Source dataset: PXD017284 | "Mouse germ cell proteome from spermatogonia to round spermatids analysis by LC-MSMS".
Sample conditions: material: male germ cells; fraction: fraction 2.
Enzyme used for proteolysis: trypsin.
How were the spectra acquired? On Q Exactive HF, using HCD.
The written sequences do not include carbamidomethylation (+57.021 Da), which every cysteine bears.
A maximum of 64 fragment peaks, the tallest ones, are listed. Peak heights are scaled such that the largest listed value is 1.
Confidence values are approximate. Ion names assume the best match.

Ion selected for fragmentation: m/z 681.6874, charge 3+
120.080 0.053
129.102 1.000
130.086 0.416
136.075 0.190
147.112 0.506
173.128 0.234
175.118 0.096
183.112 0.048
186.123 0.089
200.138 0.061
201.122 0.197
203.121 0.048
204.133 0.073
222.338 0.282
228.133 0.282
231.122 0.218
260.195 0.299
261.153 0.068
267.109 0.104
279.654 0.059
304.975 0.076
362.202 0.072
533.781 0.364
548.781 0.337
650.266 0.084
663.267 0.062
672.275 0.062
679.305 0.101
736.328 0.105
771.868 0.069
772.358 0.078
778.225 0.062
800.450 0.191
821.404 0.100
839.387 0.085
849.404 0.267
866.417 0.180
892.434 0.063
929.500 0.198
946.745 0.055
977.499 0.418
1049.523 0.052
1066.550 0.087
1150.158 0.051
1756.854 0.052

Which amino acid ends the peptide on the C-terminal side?
K = lysine.

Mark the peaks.
y_1-H2O	129.102
y_1	147.112
b_8	977.499
y_1-NH3	130.086
y_9++	533.781
b_9-H2O++	548.781
y_2	260.195
internal-NL	228.133
b_7	849.404
y_8	929.500
y_7	800.450
imm(Y)	136.075
b_6	736.328
internal-HE	267.109
b_5	679.305
a_7	821.404
y_9	1066.550
b_13++	771.868
b_15++	892.434
internal-NL-CO	200.138
y_9-NH3	1049.523

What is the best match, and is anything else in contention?
RTYEEGLKHEANNLQLK, probability 99%

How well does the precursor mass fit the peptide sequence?
The calculated m/z equals 681.6921; accordingly, the error equals -6.9 ppm.

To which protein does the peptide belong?
Stress-induced-phosphoprotein 1 (Stip1, Q60864), residues 93 to 109.